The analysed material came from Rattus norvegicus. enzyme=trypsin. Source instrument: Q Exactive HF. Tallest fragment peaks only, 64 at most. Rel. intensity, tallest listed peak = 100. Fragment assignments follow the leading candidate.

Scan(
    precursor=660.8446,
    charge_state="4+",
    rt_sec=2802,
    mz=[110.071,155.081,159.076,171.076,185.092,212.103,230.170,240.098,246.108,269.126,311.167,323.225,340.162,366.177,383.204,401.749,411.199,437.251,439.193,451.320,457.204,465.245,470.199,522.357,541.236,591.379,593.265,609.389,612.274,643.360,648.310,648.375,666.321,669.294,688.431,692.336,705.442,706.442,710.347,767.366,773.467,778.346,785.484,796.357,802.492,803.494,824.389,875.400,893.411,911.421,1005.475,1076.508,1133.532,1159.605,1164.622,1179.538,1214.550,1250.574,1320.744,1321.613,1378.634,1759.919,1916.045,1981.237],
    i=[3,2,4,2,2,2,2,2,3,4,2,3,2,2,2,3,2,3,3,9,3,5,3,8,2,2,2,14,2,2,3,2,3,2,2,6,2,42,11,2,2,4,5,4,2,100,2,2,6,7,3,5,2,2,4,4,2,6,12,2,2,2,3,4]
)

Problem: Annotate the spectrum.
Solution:
155.08,internal PG
159.08,b2
185.09,internal SP
212.10,internal PGG
246.11,b3
269.13,internal GGPG
340.16,internal PGGGA
366.18,internal PGGPG
411.20,internal PGGGAA
439.19,b6-H2O
451.32,y1
457.20,b6
465.25,internal PGGPGV
522.36,y2
591.38,y3-H2O
593.27,b8-H2O
609.39,y3
688.43,y4-H2O
692.34,b9-H2O
706.44,y4
710.35,b9
767.37,b10
785.48,y5-H2O
803.49,y5
824.39,b11
893.41,b12-H2O
911.42,b12
1179.54,b16
1250.57,b17
1321.61,b18
1378.63,b19

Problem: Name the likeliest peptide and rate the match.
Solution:
1. TGSPGGPGVGGSPGGGAAGASTSLPPSAK(+304.21), 0.99

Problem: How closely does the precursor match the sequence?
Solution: m/z (calc) = 660.8442; error = +0.7 ppm.

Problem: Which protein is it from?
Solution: Cytoplasmic dynein 1 light intermediate chain 1 (Dync1li1, Q9QXU8), residues 456 to 484.